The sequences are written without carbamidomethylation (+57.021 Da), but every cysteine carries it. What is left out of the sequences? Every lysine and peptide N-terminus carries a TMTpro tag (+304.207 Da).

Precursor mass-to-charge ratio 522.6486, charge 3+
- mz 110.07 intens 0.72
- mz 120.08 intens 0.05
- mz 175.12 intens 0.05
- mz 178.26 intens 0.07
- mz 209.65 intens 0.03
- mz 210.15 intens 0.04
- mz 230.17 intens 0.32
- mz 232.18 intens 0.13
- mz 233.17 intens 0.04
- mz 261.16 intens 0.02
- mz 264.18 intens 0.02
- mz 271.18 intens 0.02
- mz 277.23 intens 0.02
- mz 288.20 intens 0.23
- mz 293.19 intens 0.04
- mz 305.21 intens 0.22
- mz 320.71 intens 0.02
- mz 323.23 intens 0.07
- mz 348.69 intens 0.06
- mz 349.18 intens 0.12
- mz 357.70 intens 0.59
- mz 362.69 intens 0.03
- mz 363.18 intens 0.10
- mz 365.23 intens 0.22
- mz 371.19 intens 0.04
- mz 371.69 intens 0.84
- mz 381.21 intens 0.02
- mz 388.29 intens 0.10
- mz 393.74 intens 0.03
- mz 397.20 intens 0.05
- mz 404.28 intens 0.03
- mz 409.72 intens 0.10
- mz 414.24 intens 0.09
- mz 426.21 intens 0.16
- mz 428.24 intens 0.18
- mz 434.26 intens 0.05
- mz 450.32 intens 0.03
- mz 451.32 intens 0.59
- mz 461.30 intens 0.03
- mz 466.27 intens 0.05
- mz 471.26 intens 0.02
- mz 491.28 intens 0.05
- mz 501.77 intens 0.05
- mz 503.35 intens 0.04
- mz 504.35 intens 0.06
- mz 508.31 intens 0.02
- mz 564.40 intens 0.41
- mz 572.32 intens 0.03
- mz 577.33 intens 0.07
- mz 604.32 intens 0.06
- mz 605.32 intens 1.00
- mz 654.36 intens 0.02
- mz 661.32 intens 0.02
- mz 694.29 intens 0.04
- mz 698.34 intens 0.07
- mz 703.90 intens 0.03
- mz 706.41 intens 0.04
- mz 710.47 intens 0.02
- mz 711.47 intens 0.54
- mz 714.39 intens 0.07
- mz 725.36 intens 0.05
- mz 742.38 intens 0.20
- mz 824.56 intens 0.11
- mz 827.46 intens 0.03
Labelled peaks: 451.32 y1, 564.40 y2, 711.47 y3, 824.56 y4, 434.26 b1, 491.28 b2, 605.32 b3, 742.38 b4, 371.69 b4^2+, 428.24 b5^2+, 501.77 b6^2+, 725.36 b4-NH3, 362.69 b4-H2O^2+, 363.18 b4-NH3^2+, 577.33 a3, 714.39 a4, 233.17 int LF-CO, 261.16 int LF, 110.07 imm(H), 120.08 imm(F), 305.21 tag ion
Best candidate: EGNHLFLK
Posterior probability: 99%
Modified residues: only the fixed ones; Calculated mass: 1564.9223 Da; Precursor mass error: +1.1 ppm; Share of listed intensity explained: 62%; Bond coverage: 7 of 7; Source protein: Titin (Ttn, A2ASS6); Organism: Mus musculus

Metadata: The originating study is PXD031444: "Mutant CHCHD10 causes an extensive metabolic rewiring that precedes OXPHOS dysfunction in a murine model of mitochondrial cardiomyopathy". Sampled organism(s): Mus musculus. Sample details: material: heart. The protease here was trypsin. Instrument used: Orbitrap Fusion Lumos. Fragmentation used: HCD.